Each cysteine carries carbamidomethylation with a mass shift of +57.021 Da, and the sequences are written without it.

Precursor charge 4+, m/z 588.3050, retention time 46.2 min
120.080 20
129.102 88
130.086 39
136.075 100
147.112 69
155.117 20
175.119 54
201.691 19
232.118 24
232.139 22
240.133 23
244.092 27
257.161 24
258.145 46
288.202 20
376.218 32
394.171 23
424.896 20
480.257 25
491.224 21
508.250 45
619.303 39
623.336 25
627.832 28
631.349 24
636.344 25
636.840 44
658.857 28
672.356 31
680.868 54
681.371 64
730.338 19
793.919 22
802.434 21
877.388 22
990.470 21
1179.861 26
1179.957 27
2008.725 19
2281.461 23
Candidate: [Delta:H(2)C(2)]-KSEHLSVRPQTALEENETQK
Certainty: 40%
Could also be: other (60%)
Measured neutral mass: 2349.191 Da
Identified fragments:
120.080 20 none
129.102 88 y1-H2O
130.086 39 y1-NH3
136.075 100 none
147.112 69 y1
155.117 20 b1
175.119 54 none
201.691 19 none
232.118 24 none
232.139 22 none
240.133 23 none
244.092 27 none
257.161 24 y2-H2O
258.145 46 y2-NH3
288.202 20 none
376.218 32 y3
394.171 23 none
424.896 20 none
480.257 25 a4
491.224 21 b4-NH3
508.250 45 b4
619.303 39 y5
623.336 25 none
627.832 28 none
631.349 24 none
636.344 25 b11-H2O++
636.840 44 b11-NH3++
658.857 28 none
672.356 31 b12-NH3++
680.868 54 b12++
681.371 64 b12++ isotope
730.338 19 y6-H2O
793.919 22 none
802.434 21 none
877.388 22 y7
990.470 21 y8
1179.861 26 none
1179.957 27 none
2008.725 19 none
2281.461 23 none

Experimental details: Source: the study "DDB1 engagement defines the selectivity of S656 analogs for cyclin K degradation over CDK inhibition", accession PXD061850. Sample from Homo sapiens. Experimental condition: strain: OCI-AML5; material: cells. The proteins had been digested by trypsin. Instrument: Q Exactive HF; fragmentation: HCD.